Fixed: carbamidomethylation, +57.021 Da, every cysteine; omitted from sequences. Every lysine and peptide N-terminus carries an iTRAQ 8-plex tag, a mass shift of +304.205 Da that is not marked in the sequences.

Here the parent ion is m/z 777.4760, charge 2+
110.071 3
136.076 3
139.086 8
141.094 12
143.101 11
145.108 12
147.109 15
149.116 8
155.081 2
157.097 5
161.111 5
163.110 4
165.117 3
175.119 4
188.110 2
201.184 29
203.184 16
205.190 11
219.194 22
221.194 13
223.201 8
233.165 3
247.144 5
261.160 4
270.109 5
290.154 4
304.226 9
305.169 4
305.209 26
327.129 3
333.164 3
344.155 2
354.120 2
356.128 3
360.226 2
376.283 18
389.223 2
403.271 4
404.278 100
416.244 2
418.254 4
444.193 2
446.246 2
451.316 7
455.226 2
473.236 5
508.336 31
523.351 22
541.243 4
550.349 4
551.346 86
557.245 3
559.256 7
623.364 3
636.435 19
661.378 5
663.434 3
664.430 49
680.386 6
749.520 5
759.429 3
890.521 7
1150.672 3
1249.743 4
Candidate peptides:
* VFLLPGDGK	confident, 99%
Modified residues: only the fixed ones | Protein match: Small ribosomal subunit protein uS9c (rps9, A0T0K2) | Position in protein: 26-34 | Observed mass: 1552.937 Da
Identified fragments: 451.316 (y1); 508.336 (y2); 623.364 (y3); 680.386 (y4); 389.223 (y5^2); 890.521 (y6); 1150.672 (y8); 404.278 (b1); 551.346 (b2); 664.430 (b3); 759.429 (y5-H2O); 376.283 (a1); 523.351 (a2); 636.435 (a3); 155.081 (int. PG); 233.165 (int. FL-CO); 261.160 (int. FL); 270.109 (int. PGD); 327.129 (int. PGDG); 305.209 (tag ion)

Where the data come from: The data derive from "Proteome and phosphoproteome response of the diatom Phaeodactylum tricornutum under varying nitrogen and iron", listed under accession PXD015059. The sample material stems from Phaeodactylum tricornutum. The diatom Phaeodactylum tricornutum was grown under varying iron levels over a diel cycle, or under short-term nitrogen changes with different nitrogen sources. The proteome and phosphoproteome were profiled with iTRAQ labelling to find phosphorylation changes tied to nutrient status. Peptides were generated by digestion with trypsin. The instrument in this experiment was LTQ Orbitrap Velos.